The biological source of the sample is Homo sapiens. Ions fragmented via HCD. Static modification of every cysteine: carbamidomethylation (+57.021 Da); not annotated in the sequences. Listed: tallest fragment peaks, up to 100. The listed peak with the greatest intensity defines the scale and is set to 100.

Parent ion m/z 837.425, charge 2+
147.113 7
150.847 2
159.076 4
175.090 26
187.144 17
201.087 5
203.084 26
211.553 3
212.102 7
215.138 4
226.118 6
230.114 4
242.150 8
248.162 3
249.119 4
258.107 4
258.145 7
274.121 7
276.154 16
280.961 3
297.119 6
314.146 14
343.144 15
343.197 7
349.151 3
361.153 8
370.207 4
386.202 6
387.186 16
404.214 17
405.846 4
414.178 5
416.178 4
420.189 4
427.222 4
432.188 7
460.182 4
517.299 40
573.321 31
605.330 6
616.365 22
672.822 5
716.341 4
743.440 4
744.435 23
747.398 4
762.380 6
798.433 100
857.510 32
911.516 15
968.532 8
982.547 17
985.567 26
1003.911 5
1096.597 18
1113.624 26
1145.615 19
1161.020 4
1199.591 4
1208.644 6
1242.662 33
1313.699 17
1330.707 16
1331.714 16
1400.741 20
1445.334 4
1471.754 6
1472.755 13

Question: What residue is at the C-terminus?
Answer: Lysine, written K.

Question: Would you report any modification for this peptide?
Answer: Negative.

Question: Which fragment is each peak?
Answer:
147.11,y1 +K
276.15,y2 +E
404.21,y3 +Q
517.30,y4 +L
616.37,y5 +V
744.44,y6 +Q
857.51,y7 +L
985.57,y8 +Q
1113.62,y9 +Q
1242.66,y10 +E
1313.70,y11 +A
1400.74,y12 +S
1471.75,y13 +A
203.08,b2 +AM
274.12,b3 +A
361.15,b4 +S
432.19,b5 +A
258.15,y2-H2O
386.20,y3-H2O
387.19,y3-NH3
968.53,y8-NH3
1096.60,y9-NH3
343.14,b4-H2O
414.18,b5-H2O
175.09,a2
159.08,internal AS
201.09,internal AE
212.10,internal ASA-H2O
230.11,internal ASA
242.15,internal QL
258.11,internal EQ
370.21,internal QQL
416.18,internal SAEQ

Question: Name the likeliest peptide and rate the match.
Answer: AMASAEQQLQVLQEK
P(correct): 90%